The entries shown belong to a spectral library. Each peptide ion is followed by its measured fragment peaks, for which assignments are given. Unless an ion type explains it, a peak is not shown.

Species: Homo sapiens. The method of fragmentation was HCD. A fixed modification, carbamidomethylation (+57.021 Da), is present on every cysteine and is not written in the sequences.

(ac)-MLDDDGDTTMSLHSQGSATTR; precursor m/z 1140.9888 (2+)
174.057 5 [b1]
175.119 7 [y1]
229.116 8 [internal LD]
344.143 9 [internal LDD]
535.278 8 [y5]
592.306 39 [y6]
720.362 32 [y7]
730.855 7 [y14-NH3²⁺]
739.357 26 [y14²⁺]
807.392 83 [y8]
825.377 60 [y16²⁺]
882.888 24 [y17²⁺]
887.305 12 [b8-H2O]
905.323 22 [b8]
940.404 30 [y18²⁺]
944.455 100 [y9]
988.357 28 [b9-H2O]
1054.466 13 [y20²⁺]
1057.532 35 [y10]
1131.990 44 [p-H2O²⁺]
1144.576 58 [y11]
1275.609 31 [y12]
1376.651 9 [y13]
1649.760 8 [y16]
1994.855 10 [y19]
Est. probability: 99%

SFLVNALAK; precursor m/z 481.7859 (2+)
120.081 17 [F immonium]
129.103 5 [y1-H2O]
130.087 3 [y1-NH3]
147.113 5 [y1]
158.093 1 [internal NA-CO]
185.129 2 [internal AL]
185.165 6 [internal LV-CO]
186.088 3 [internal NA]
200.140 2 [y2-H2O]
207.113 100 [a2]
213.160 2 [internal LV]
214.119 4 [internal VN]
218.150 9 [y2]
235.108 26 [b2]
285.156 11 [internal VNA]
299.172 10 [internal NAL]
327.203 4 [internal LVN]
331.234 6 [y3]
348.193 4 [b3]
370.208 5 [internal NALA]
398.241 11 [internal LVNA]
402.272 5 [y4]
499.290 2 [y5-NH3]
516.315 16 [y5]
615.384 24 [y6]
728.468 29 [y7]
Est. probability: 99%

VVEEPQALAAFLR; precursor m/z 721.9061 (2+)
101.072 8 [Q immonium]
102.055 6 [E immonium]
120.081 25 [F immonium]
171.149 49 [a2]
175.119 18 [y1]
199.144 44 [b2]
201.124 8 [internal VE-CO]
226.119 17 [internal PQ]
229.119 9 [internal VE]
231.099 5 [internal EE-CO]
241.082 6 [internal EE-H2O]
259.093 12 [internal EE]
288.203 7 [y2]
297.156 7 [internal PQA]
328.187 20 [b3]
358.161 6 [internal VEE]
435.272 6 [y3]
457.230 6 [b4]
485.280 6 [y9-NH3²⁺]
493.793 38 [y9²⁺]
506.309 9 [y4]
577.346 19 [y5]
690.430 14 [y6]
761.467 19 [y7]
889.526 7 [y8]
986.579 100 [y9]
1115.622 16 [y10]
1244.665 27 [y11]
Est. probability: 99%